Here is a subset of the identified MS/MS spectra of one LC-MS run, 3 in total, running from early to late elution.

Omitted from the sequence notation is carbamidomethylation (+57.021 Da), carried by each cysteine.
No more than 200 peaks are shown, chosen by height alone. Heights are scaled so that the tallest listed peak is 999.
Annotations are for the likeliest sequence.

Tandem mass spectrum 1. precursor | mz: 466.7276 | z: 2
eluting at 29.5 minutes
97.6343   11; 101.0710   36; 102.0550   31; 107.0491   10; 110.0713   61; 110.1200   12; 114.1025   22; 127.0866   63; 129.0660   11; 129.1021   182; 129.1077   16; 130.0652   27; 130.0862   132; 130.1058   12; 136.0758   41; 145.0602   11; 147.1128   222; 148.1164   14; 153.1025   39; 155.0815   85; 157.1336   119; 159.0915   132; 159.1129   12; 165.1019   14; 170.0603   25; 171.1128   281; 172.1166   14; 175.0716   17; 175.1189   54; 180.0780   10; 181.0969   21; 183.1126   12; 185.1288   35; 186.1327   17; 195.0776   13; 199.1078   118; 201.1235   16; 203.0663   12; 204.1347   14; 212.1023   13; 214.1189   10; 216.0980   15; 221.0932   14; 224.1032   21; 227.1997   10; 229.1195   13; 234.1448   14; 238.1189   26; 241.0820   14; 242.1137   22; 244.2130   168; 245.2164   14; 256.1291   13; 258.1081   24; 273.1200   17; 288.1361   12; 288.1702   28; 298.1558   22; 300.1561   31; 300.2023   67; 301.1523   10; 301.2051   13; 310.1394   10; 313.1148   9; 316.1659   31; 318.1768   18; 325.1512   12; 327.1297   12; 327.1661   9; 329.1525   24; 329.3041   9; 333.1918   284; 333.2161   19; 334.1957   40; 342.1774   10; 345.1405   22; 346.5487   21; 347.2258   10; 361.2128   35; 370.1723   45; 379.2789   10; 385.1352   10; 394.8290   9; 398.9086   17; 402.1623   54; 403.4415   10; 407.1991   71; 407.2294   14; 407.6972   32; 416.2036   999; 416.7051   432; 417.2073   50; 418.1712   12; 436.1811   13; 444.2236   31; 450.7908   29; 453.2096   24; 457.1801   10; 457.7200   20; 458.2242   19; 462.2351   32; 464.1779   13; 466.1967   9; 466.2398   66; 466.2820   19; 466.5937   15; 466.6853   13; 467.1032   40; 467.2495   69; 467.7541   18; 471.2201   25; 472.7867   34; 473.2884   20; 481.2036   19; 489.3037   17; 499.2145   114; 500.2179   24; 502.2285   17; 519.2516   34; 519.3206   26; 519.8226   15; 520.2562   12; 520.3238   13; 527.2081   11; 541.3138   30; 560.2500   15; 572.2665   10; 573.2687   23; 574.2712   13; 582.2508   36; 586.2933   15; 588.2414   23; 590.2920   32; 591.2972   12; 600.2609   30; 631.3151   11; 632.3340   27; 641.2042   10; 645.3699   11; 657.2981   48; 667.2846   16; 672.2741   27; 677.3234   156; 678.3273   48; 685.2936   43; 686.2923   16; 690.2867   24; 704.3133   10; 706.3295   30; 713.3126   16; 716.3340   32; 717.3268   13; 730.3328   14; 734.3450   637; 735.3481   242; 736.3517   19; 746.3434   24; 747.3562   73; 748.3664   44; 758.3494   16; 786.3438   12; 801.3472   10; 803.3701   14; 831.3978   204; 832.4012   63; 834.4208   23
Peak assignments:
- 416.20: y7(2+)
- 734.35: y6
- 416.71: y7(2+) iso1
- 333.19: y2
- 171.11: a2
- 735.35: y6 iso1
- 147.11: y1
- 831.40: y7
- 129.10: y1-18
- 677.32: y5
- 130.09: y1-17
- 159.09: imm. W
- 199.11: b2
- 499.21: int. PGSQE
- 155.08: int. PG
- 407.20: y7-18(2+)
- 832.40: y7 iso1
- 127.09: int. PG-28
- 402.16: int. GSQE
- 417.21: y7(2+) iso2
- 678.33: y5 iso1
- 370.17: int. PGSQ
- 685.29: int. PGSQEW
- 334.20: y2 iso1
- 101.07: imm. Q
- 582.25: b6-18
- 462.24: y3
- 590.29: y4
- 407.70: y7-18(2+) iso1
- 716.33: y6-18
- 316.17: y2-17
- 102.06: imm. E
- 444.22: y3-18
- 600.26: b6
- 238.12: b3-18
- 471.22: b5
- 500.22: int. PGSQE iso1
- 453.21: b5-18
- 258.11: int. QE
- 573.27: y4-17
- 242.11: int. PGS
- 345.14: int. SQE
- 181.10: b2-18
- 224.10: int. PGS-18
- 457.72: p-18(2+)
- 458.22: p-18(2+) iso1
- 736.35: y6 iso2
- 273.12: int. GSQ
- 686.29: int. PGSQEW iso1
- 758.35: a7
- 216.10: int. SQ
- 172.12: a2 iso1
- 148.12: y1 iso1
- 574.27: y4-17 iso1
- 256.13: b3
- 717.33: y6-17
- 591.30: y4 iso1
- 786.34: b7
- 325.15: b4-18
- 327.13: int. SQE-18
- 145.06: int. GS
- 572.27: a6
Putative peptide: TPGSQEWK (near certain, 99%)

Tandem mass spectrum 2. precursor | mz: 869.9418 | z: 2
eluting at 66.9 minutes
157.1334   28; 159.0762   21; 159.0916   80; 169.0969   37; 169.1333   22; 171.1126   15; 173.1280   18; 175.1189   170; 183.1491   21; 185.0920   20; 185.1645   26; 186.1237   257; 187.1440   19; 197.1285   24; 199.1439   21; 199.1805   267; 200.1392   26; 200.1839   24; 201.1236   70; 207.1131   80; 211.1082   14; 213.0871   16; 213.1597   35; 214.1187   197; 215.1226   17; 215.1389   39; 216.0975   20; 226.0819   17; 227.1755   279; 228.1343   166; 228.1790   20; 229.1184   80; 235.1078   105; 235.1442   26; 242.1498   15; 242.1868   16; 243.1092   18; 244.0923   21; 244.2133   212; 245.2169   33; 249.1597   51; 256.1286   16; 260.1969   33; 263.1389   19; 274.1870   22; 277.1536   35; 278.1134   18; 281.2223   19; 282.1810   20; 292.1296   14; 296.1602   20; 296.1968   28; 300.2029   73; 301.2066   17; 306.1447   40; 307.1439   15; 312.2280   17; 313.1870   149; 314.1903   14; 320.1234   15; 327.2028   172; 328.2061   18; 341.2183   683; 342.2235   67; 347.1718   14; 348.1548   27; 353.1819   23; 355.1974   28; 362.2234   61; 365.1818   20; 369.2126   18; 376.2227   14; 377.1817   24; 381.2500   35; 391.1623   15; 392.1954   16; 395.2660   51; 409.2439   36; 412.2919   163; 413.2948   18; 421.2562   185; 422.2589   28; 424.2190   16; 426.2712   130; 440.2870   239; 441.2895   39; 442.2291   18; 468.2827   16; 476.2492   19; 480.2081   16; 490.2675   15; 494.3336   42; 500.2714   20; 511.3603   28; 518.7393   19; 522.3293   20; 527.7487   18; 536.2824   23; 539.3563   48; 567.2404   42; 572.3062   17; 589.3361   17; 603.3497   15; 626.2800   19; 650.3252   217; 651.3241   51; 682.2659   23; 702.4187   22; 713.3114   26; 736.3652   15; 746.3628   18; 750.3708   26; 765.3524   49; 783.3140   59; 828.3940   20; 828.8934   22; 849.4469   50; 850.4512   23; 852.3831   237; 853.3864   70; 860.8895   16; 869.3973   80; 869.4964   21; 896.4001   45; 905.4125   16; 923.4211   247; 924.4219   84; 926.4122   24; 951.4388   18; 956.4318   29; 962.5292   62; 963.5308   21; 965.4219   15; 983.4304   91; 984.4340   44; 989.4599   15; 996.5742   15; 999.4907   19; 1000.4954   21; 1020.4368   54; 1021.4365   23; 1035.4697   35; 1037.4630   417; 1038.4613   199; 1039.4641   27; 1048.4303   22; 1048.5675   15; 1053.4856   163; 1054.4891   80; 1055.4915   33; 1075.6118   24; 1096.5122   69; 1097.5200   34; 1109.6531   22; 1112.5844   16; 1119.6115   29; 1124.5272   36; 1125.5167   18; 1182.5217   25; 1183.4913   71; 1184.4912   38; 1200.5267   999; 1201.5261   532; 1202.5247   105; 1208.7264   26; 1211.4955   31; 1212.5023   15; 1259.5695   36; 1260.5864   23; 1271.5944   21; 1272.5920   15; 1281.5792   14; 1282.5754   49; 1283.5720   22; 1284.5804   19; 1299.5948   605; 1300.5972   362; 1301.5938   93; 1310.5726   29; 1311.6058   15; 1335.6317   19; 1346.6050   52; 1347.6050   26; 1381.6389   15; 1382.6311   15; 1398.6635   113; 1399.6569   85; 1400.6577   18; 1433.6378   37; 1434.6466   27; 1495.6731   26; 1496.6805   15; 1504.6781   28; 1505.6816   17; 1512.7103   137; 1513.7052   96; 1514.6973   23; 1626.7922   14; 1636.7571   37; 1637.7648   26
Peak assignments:
- 1200.53: y10
- 341.22: b3
- 1299.59: y11
- 1201.53: y10 iso1
- 1037.46: y9
- 1300.60: y11 iso1
- 227.18: b2
- 199.18: a2
- 186.12: int. NV-28
- 923.42: y8
- 440.29: b4
- 852.38: y7
- 650.33: y5
- 1038.46: y9 iso1
- 214.12: int. NV
- 421.26: y3
- 327.20: int. LNV
- 175.12: y1
- 228.13: int. LN
- 412.29: a4
- 313.19: int. NVV
- 1512.71: y13
- 426.27: int. LNVV
- 1398.66: y12
- 1202.52: y10 iso2
- 1513.71: y13 iso1
- 1301.59: y11 iso2
- 1399.66: y12 iso1
- 924.42: y8 iso1
- 1183.49: y10-17
- 853.39: y7 iso1
- 342.22: b3 iso1
- 1020.44: y9-17
- 651.32: y5 iso1
- 1282.58: y11-17
- 765.35: y6
- 539.36: b5
- 441.29: b4 iso1
- 1184.49: y10-17 iso1
- 511.36: a5
- 422.26: y3 iso1
- 1039.46: y9 iso2
- 200.14: int. LN-28
- 1495.67: y13-17
- 235.14: int. VY-28
- 1182.52: y10-18
- 200.18: a2 iso1
- 377.18: int. VYN
- 536.28: y4
- 1514.70: y13 iso2
- 1021.44: y9-17 iso1
- 1283.57: y11-17 iso1
- 274.19: y2
- 702.42: b6
- 159.08: int. AS
- 199.14: int. VV
- 228.18: b2 iso1
- 522.33: b5-17
- 1284.58: y11-17 iso2
- 476.25: int. NVVY
- 263.14: int. VY
- 328.21: int. LNV iso1
- 413.29: a4 iso1
- 1400.66: y12 iso2
- 278.11: int. YN
- 215.12: int. NV iso1
- 905.41: y8-18
- 1382.63: y12-17 iso1
- 1496.68: y13-17 iso1
- 1381.64: y12-17
- 314.19: int. NVV iso1
- 1281.58: y11-18
Putative peptide: ILNVVYNASDNDFVR (near certain, 99%)

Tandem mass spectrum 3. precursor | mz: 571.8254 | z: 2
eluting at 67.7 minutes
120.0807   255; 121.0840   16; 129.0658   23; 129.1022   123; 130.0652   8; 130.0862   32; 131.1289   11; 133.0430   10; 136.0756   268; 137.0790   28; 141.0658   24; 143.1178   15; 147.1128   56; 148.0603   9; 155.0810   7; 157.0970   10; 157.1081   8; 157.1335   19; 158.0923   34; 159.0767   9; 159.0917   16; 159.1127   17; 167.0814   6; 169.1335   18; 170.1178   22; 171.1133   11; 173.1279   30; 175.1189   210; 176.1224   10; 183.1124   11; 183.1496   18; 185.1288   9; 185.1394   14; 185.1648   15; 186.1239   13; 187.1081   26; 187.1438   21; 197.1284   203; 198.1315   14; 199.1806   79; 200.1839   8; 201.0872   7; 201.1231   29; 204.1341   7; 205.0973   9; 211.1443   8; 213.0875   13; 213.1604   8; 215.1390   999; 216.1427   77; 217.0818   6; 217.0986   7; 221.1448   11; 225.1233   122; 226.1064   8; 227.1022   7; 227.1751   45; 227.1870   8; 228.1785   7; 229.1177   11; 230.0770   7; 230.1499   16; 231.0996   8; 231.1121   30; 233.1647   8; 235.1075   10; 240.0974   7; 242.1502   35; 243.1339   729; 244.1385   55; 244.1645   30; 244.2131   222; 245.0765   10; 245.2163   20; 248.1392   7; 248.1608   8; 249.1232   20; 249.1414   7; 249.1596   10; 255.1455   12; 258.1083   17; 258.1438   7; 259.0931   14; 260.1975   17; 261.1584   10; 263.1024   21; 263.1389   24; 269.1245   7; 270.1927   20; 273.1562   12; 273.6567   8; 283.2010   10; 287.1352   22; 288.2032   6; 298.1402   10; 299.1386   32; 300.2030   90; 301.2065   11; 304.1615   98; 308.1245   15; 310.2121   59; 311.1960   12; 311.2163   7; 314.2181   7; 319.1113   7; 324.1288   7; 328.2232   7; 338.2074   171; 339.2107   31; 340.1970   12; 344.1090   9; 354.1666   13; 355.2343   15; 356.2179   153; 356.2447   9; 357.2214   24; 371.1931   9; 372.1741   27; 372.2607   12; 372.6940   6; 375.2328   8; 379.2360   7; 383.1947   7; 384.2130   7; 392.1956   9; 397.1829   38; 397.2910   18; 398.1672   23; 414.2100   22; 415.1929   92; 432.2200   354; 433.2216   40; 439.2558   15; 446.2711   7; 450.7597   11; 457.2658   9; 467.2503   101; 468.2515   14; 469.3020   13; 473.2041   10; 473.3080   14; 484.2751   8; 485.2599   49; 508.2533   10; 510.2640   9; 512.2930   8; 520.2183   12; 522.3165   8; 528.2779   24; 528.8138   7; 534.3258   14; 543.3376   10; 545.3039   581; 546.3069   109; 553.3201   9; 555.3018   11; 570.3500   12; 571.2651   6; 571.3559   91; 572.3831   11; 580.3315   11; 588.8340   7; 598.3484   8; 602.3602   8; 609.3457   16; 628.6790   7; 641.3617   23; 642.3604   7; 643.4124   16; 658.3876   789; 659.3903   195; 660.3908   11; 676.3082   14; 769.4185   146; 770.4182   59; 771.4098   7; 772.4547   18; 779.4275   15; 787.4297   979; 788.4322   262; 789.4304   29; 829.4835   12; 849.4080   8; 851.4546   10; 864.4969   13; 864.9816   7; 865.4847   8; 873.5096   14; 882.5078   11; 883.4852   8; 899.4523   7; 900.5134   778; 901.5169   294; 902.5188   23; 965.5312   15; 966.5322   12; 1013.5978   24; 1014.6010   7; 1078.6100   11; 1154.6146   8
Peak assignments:
- 215.14: a2
- 787.43: y6
- 658.39: y5
- 900.51: y7
- 243.13: b2
- 545.30: y4
- 432.22: y3
- 901.52: y7 iso1
- 788.43: y6 iso1
- 175.12: y1
- 659.39: y5 iso1
- 338.21: b3-18
- 356.22: b3
- 769.42: y6-18
- 225.12: b2-18
- 546.31: y4 iso1
- 467.25: b4-18
- 304.16: y2
- 415.19: y3-17
- 199.18: int. LL-28
- 216.14: a2 iso1
- 770.42: y6-18 iso1
- 244.14: b2 iso1
- 485.26: b4
- 227.18: int. LL
- 433.22: y3 iso1
- 242.15: int. IQ
- 158.09: y1-17
- 339.21: b3-18 iso1
- 789.43: y6 iso2
- 528.28: y4-17
- 1013.60: y8
- 357.22: b3 iso1
- 902.52: y7 iso2
- 641.36: y5-17
- 414.21: y3-18
- 287.14: y2-17
- 258.11: int. QE
- 355.23: int. LIQ
- 468.25: b4-18 iso1
- 469.30: int. LLEL
- 570.35: a5
- 273.16: y4(2+)
- 450.76: y7(2+)
- 882.51: y7-18
- 580.33: b5-18
- 660.39: y5 iso2
- 176.12: y1 iso1
- 457.27: a4
- 371.19: int. IQE
- 598.35: b5
- 200.18: int. LL-28 iso1
- 484.28: int. ELIQ
- 157.11: y1-18
- 883.49: y7-17
- 273.66: y4(2+) iso1
- 228.18: int. LL iso1
- 642.36: y5-17 iso1
- 1014.60: y8 iso1
- 328.22: a3
- 240.10: int. QE-18
Putative peptide: ELLELIQER (near certain, 99%)

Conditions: Sample: Entamoeba histolytica HM-1:IMSS. Sample conditions: strain: HM-1:IMSS; material: trophozoites; genotype: empty vector (pEhEx-HA mock); treatment: DSP crosslinking; medium: BIS medium; extract: anti-HA co-immunoprecipitation eluate. The protease here was trypsin. Spectra were acquired on Orbitrap Fusion Lumos.